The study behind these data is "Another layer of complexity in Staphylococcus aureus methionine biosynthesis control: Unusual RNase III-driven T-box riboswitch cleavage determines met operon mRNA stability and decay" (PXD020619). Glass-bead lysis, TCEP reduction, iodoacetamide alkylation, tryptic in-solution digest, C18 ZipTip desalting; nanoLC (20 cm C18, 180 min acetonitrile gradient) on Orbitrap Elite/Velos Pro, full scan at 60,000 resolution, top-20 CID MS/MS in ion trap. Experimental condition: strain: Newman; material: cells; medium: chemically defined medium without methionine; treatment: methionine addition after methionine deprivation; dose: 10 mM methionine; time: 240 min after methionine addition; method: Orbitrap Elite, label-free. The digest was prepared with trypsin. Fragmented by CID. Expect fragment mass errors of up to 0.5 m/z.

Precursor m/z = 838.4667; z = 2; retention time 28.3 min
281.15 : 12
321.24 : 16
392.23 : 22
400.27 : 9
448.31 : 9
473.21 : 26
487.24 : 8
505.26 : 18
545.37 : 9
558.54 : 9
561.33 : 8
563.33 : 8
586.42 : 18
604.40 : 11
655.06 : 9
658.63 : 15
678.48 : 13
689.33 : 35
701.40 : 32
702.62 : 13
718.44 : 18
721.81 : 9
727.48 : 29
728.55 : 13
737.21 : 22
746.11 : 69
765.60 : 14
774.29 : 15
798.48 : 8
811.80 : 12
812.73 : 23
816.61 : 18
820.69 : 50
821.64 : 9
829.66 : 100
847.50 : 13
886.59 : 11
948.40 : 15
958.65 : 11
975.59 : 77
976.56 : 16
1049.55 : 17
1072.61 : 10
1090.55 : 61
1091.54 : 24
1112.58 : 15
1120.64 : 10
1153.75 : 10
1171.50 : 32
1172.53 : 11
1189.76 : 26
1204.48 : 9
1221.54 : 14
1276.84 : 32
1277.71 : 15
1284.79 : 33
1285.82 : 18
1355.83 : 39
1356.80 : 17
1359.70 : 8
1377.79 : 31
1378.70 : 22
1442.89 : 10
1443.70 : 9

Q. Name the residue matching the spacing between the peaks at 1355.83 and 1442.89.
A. The difference is 87.06, which corresponds to serine (S), residue mass 87.03.

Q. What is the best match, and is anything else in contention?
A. GKLTSVDKENVLASSK
Reliability: very high
Other contenders: nothing close

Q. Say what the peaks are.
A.
b3-H2O 281.15
y3 321.24
y4 392.23
b4 400.27
b5 487.24
y5 505.26
b6 586.42
y6 604.40
b13++ 678.48
y13++ 689.33
b7 701.40
y7 718.44
y14++ 746.11
b15++ 765.60
precursor-H2O++ 829.66
y8 847.50
b9 958.65
y9 975.59
y9 M+1 976.56
b10 1072.61
y10 1090.55
y10 M+1 1091.54
b11-H2O 1153.75
y11 1189.76
y12 1276.84
y12 M+1 1277.71
b12 1284.79
b12 M+1 1285.82
b13 1355.83
b13 M+1 1356.80
y13 1377.79
y13 M+1 1378.70
b14 1442.89
b14 M+1 1443.70